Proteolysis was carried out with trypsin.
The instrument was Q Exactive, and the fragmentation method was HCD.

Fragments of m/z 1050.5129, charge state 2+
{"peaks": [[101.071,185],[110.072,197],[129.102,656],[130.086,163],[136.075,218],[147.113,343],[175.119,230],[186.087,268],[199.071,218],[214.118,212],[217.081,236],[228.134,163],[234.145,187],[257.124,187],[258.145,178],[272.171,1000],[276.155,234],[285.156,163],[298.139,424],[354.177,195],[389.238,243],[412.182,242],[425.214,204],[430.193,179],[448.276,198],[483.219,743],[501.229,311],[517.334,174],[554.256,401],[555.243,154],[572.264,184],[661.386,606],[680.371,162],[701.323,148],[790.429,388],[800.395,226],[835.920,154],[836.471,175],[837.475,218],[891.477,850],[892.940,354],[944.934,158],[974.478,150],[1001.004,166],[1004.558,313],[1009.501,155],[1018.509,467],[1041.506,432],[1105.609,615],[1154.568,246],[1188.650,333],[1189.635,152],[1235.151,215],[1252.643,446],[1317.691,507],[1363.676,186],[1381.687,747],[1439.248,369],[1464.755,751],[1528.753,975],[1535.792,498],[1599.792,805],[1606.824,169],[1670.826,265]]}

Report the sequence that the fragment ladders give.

Precursor (2+) at m/z 1050.5129: neutral mass 2099.011 Da.

We read the y series from the C-terminus, starting from water plus a proton (19.018):
y1 147.113: +128.095 = K
y2 276.155: +129.042 = E
y3 389.238: +113.083 = L/I
y4 517.334: +128.096 = K
y6 661.386: +144.052 = a gap that may be G + S (this step gives no order)
y7 790.429: +129.043 = E
y8 891.477: +101.048 = T
y9 1004.558: +113.081 = L/I
y10 1105.609: +101.051 = T
y11 1252.643: +147.034 = M(+15.99)
y12 1381.687: +129.044 = E
y13 1528.753: +147.066 = F
y14 1599.792: +71.039 = A
y15 1670.826: +71.034 = A
Delta (MH+ - last y): 429.19 = a stretch of undetermined residues

Reading from the N-terminal end, the b series starts at a proton (1.007):
b2 217.081: +216.074 = a gap that may be D + T, or E + S (this step gives no order)
b4 430.193: +213.112 = a gap that may be G + R, or N + V (this step gives no order)
b5 501.229: +71.036 = A
b6 572.264: +71.035 = A

The steps fix <gap 216.074><gap 213.112>AAFEM[Oxidation]TLTE<gap 144.052>KLEK, where a mass stands for residues that they leave open. Mass does not tell L from I, so L stands for either.

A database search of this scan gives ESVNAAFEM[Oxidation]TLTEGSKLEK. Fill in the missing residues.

Gap 216.074 -> ES (216.075)
Gap 213.112 -> VN (213.111)
Gap 144.052 -> GS (144.053)
The peptide's calculated mass is 2099.009 Da.

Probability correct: 99%
Labelled peaks: 129.102 y1-H2O, 130.086 y1-NH3, 147.113 y1, 186.087 int(NA), 199.071 b2-H2O, 214.118 int(VN), 217.081 b2, 257.124 int(NAA), 258.145 y2-H2O, 276.155 y2, 285.156 int(VNA), 298.139 b3-H2O, 389.238 y3, 412.182 b4-H2O, 430.193 b4, 483.219 b5-H2O, 501.229 b5, 517.334 y4, 554.256 b6-H2O, 555.243 b6-NH3, 572.264 b6, 661.386 y6, 701.323 b7-H2O, 790.429 y7, 800.395 y14++, 835.920 y15++, 891.477 y8, 892.940 y16++, 1004.558 y9, 1018.509 precursor-CH4SO++, 1041.506 precursor-H2O++, 1105.609 y10, 1188.650 y11-CH4SO, 1252.643 y11, 1317.691 y12-CH4SO, 1363.676 y12-H2O, 1381.687 y12, 1464.755 y13-CH4SO, 1528.753 y13, 1535.792 y14-CH4SO, 1599.792 y14, 1606.824 y15-CH4SO, 1670.826 y15